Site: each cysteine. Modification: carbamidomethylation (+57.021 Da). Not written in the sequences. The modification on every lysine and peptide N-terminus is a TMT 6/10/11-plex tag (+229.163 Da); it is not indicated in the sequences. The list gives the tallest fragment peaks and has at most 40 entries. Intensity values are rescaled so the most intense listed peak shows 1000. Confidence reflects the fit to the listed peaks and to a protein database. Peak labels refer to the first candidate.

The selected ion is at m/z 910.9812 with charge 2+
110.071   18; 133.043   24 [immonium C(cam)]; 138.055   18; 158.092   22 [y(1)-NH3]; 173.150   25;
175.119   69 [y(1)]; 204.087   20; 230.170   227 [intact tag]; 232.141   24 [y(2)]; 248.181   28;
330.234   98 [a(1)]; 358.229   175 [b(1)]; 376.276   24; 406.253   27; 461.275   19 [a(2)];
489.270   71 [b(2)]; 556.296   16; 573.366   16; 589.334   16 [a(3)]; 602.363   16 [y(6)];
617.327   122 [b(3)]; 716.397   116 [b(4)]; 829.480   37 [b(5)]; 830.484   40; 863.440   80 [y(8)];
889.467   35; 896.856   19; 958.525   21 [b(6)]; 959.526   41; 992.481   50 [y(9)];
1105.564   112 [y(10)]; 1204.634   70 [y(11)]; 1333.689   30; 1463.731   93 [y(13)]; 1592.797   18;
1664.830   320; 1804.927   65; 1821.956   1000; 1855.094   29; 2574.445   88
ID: QMQVLETCVATVGR (confidence 0.99)
Formula: C73[13C]4H134N21[15N]O24S2 | Calculated monoisotopic mass: 1819.9487 Da | Mass error: -0.5 ppm | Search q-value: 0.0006 | Source protein: Large ribosomal subunit protein uL2m (MRPL2, Q5T653) | Position in protein: 233-246 | Protein's organism: Homo sapiens | Order not shown by the fragments: T7-C8, V9-V12

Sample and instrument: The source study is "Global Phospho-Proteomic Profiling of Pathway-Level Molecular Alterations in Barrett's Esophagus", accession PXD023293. The sample material stems from Homo sapiens. Sample conditions: material: esophageal biopsy; multiplexed: Barrett's esophagus, paired adjacent normal and non-Barrett's control biopsies. Digest: trypsin. Acquisition instrument: Q Exactive HF-X. Fragment m/z values are singly charged equivalents where a charge could be assigned, and as recorded otherwise.